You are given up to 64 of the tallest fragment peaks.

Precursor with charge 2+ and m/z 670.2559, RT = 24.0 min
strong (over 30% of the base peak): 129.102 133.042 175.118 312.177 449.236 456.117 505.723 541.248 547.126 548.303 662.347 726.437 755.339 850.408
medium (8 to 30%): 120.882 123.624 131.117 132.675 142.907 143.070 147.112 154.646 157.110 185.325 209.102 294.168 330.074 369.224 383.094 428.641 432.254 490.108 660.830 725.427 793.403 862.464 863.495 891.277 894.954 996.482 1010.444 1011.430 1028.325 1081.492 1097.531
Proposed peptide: C[Pyro-carbamidomethyl]DAC[Carbamidomethyl]GMNVHHR
How sure: medium
Precursor neutral mass: 1338.497 Da
Assigned peaks:
175.12: y1+
312.18: y2+
449.24: y3+
548.30: y4+
662.35: y5+
850.41: y7+
1010.44: y8+
505.72: y8++
330.07: b3+
490.11: b4+
547.13: b5+
891.28: b8+
294.17: y2-H2O+
133.04: imm(C(cam))

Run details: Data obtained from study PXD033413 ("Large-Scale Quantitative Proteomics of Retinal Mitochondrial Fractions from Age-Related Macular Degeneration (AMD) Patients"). Origin (species): Homo sapiens. Conditions of this sample: material: retinal pigment epithelium, organelle-enriched fraction; clinical group: early AMD (Minnesota Grading System stage 2). The peptides result from digestion with trypsin. Instrument used: Orbitrap Fusion Lumos.